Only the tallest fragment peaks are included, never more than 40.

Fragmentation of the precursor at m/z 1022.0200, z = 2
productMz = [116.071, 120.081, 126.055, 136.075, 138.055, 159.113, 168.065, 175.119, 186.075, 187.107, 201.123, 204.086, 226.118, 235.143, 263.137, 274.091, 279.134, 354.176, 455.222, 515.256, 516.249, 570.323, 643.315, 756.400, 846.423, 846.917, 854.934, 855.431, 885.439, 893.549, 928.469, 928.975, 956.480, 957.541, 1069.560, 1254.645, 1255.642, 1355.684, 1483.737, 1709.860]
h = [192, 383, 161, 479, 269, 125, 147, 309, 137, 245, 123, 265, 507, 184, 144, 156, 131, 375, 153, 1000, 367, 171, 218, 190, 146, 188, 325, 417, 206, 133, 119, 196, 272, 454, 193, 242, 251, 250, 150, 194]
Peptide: SVFPQQTGQLAELQPQDR with an M+1 precursor
Confidence: probable, 90%
Elemental formula: C88H140N26O30 | Theoretical neutral mass: 2041.0229 Da | Intensity explained: 62% | Bonds covered: 12 of 17 | Source protein: Hepcidin (HAMP, P81172) | Location: 25-42 | Species: Homo sapiens | Observed mass: 2042.025 Da (M+1 peak) | Order not shown by the fragments: S1-V2, P4-Q5, G8-Q9, P15-D17
Matched peaks: 515.256 y_4 | 226.118 PQ internal | 855.431 y_15++ M+1 | 120.081 immonium F | 354.176 PQQ internal | 854.934 y_15++ | 175.119 y_1 | 956.480 y_8 | 1255.642 y_11 M+1 | 1355.684 y_12 | 187.107 b_2 | 1254.645 y_11 | 643.315 y_5 | 885.439 y_7 | 928.975 y_16++ M+1 | 1069.560 y_9 | 756.400 y_6 | 455.222 PQQT internal | 1483.737 y_13 | 846.423 y_15-NH3++ | 159.113 a_2 | 928.469 y_16++

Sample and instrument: This one is from Homo sapiens. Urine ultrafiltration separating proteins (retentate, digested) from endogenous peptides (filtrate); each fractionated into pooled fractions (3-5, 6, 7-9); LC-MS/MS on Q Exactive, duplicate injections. Sample conditions: material: urine; clinical group: healthy; extract: protein fraction (ultrafiltration retentate, digested); fraction: fraction 3-5; method: LC-MS/MS, Q Exactive. How were the ions fragmented? By HCD.